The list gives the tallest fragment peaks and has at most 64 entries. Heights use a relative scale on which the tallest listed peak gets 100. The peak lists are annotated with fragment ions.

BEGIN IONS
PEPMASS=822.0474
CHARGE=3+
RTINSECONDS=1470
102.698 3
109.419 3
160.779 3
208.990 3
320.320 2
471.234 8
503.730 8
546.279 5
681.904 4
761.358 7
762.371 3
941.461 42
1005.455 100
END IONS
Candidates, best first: unidentified

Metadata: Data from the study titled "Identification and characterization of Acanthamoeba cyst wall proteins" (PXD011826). The analysed material came from Acanthamoeba castellanii str. Neff. Sample details: strain: Neff; material: purified mature cyst walls. Protease for the digest: trypsin.